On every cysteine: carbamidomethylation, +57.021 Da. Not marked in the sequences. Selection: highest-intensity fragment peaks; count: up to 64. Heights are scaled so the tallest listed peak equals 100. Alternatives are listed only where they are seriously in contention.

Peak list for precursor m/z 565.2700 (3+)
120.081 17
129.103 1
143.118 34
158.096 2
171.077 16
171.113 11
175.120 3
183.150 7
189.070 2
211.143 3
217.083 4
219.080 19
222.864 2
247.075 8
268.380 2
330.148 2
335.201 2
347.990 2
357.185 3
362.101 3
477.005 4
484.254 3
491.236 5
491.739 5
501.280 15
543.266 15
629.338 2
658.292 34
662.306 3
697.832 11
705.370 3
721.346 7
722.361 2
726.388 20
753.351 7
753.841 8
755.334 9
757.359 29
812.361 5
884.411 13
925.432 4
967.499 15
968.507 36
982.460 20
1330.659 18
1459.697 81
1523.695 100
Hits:
- AVEARPADDGFGSM(+15.99)VR | 0.90
Elemental formula: C70H112N22O25S
Theoretical neutral mass: 1692.7890 Da
Mass error: -0.5 ppm
Cleavages seen: 7 of 15
Source protein: Lethal(2) giant larvae protein isoform X1 (LOC113492109, A0A7E5VAA9)
Protein positions: 717-732
Protein's organism: Trichoplusia ni
Observed mass: 1692.788 Da
Stretches of unproven order: A1-V2, R5-D8, F11-V15
Ions assigned:
- F immonium, 120.081
- a2, 143.118
- b2, 171.113
- y1, 175.120
- y4-NH3, 491.236
- b10²⁺, 491.739
- y5-CH4SO, 501.280
- y12²⁺, 662.306
- y13²⁺, 697.832
- y7-CH4SO, 705.370
- y14-H2O²⁺, 753.351
- y14-NH3²⁺, 753.841
- y8, 884.411
- b9, 925.432
- b10, 982.460
- y13-CH4SO, 1330.659
- y14-CH4SO, 1459.697
- y14, 1523.695

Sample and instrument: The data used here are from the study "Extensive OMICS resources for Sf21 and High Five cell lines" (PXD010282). Organisms in this study: Spodoptera frugiperda and Trichoplusia ni. Cleaved with trypsin. The software merged each recognised isotope cluster into one peak at charge 1.